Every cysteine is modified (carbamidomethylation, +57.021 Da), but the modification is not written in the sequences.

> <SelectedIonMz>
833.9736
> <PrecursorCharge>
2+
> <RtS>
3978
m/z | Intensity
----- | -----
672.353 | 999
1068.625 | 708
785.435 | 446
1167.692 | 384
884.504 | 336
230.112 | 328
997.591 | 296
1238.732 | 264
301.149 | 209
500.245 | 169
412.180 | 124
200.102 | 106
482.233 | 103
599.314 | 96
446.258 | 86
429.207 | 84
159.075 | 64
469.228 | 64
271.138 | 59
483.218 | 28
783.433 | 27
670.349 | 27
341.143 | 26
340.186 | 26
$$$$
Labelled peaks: 446.258 y4, 672.353 y6 +PE, 785.435 y7 +L, 884.504 y8 +V, 997.591 y9 +L, 1068.625 y10 +A, 1167.692 y11 +V, 1238.732 y12 +A, 159.075 b2 +TG, 230.112 b3 +A, 301.149 b4 +A, 429.207 b5 +Q, 500.245 b6 +A, 599.314 b7 +V, 670.349 b8 +A, 783.433 b9 +L, 412.180 b5-NH3, 482.233 b6-H2O, 483.218 b6-NH3, 200.102 int(AQ), 271.138 int(AAQ), 340.186 int(LPE), 469.228 int(PELE)
ID: TGAAQAVALVLPELEGK
Reliability: secure
PTMs: none | Share of listed intensity explained: 99% | Bond coverage: 11 of 16 | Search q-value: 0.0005 | Precursor neutral mass: 1665.933 Da | Residues the ladder does not order: T1-G2, P12-E13, L14-K17

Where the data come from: Enzymatic digestion was performed using trypsin. The instrument was Q Exactive HF.